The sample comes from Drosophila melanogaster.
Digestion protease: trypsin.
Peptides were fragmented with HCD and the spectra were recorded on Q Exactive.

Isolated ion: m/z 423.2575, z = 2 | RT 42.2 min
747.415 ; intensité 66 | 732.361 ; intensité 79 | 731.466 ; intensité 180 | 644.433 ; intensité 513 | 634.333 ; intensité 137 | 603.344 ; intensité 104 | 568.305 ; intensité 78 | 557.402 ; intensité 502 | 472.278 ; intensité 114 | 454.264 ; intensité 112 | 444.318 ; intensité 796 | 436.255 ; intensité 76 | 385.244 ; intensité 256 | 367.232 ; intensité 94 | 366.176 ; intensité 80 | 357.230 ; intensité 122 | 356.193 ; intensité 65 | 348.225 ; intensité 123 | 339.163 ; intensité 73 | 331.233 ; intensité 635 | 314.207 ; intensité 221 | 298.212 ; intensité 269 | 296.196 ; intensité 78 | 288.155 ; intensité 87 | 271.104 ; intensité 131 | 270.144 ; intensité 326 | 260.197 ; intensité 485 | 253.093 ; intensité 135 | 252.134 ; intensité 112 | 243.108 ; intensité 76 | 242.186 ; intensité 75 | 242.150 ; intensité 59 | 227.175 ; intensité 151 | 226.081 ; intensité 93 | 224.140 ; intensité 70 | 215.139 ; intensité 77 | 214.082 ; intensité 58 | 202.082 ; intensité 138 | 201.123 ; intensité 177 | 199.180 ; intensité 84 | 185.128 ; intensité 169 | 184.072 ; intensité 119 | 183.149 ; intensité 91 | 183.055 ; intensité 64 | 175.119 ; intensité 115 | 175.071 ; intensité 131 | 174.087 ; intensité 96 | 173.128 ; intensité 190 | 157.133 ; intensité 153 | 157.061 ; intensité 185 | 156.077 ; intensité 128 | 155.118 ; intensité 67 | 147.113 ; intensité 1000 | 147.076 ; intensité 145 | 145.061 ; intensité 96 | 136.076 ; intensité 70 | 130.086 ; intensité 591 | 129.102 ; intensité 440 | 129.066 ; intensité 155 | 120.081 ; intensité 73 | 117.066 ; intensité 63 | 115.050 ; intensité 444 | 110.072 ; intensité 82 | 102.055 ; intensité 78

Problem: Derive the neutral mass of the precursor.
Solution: (m/z − 1.00728) × 2 = 844.500 Da.

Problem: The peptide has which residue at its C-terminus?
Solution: K = lysine.

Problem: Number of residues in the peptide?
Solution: The peptide is 9 residues long.

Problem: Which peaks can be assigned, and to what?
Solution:
ion	m/z
y1 +K	147.113
y2 +I	260.197
y3 +A	331.233
y4 +L	444.318
y5 +L	557.402
y6 +S	644.433
y7 +S	731.466
b2 +GG	115.050
b3 +S	202.082
y1-H2O	129.102
y1-NH3	130.086
y2-H2O	242.186
y3-NH3	314.207
y7-H2O^2	357.230
b3-H2O	184.072
b4-H2O	271.104
b7-H2O	568.305
a3	174.087
GS-CO internal	117.066
GS internal	145.061
SS-CO internal	147.076
SS-H2O internal	157.061
LA-CO internal	157.133
SL-CO internal	173.128
SS internal	175.071
LA internal	185.128
LL-CO internal	199.180
SL internal	201.123
LL internal	227.175
SSL-H2O internal	270.144
SSL internal	288.155
LLA internal	298.212
SLLA internal	385.244

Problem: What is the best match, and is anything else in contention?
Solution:
1) GGSSLLAIK (99%)

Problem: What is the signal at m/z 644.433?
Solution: Peak at m/z 644.433, assigned y6: the last 6 residues (SLLAIK), charge 1+.

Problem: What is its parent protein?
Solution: Histone H1 (His1, P02255), residues 64 to 72; the same sequence is also encoded elsewhere (other genes: 5).

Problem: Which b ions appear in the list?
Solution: b2 and b3.